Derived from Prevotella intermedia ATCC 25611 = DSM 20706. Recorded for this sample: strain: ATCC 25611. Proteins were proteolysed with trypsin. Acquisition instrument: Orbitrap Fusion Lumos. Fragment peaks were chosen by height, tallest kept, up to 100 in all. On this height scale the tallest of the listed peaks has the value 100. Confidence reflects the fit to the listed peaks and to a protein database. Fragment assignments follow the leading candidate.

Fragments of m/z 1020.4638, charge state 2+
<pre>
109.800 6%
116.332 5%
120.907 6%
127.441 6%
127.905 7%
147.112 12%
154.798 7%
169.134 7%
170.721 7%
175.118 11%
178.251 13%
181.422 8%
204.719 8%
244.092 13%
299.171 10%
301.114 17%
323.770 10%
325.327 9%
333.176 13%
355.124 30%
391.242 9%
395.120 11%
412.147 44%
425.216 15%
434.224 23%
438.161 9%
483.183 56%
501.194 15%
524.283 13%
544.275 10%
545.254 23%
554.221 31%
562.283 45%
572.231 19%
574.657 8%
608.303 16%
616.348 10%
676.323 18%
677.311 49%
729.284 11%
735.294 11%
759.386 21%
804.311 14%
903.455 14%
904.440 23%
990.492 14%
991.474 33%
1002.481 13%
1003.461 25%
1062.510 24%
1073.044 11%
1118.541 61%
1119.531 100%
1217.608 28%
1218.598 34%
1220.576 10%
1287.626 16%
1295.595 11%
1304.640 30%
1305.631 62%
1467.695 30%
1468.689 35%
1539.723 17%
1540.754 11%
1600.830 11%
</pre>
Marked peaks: 147.112 (y1 +K) | 333.176 (y3 +AD) | 434.224 (y4 +T) | 562.283 (y5 +Q) | 677.311 (y6 +N(deam)) | 904.440 (y9 +GGL) | 991.474 (y10 +S) | 1062.510 (y11 +A) | 1119.531 (y12 +G) | 1218.598 (y13 +V) | 1305.631 (y14 +S) | 1468.689 (y15 +Y) | 1539.723 (y16 +A) | 501.194 (b5) | 572.231 (b6 +A) | 735.294 (b7 +Y) | 544.275 (y5-H2O) | 545.254 (y5-NH3) | 1287.626 (y14-H2O) | 355.124 (b3-H2O) | 412.147 (b4-H2O) | 483.183 (b5-H2O) | 554.221 (b6-H2O) | 804.311 (b8-H2O) | 244.092 (internal DQ) | 301.114 (internal DQG)
Sequence: EDQGAAYSVGASGGLN(deam)QTADK (prob. 98%)
Formula: C83H130N24O36
Mass error: +2.5 ppm
Matched intensity: 59%
Backbone bonds with an ion: 13 of 20
Precursor neutral mass: 2038.913 Da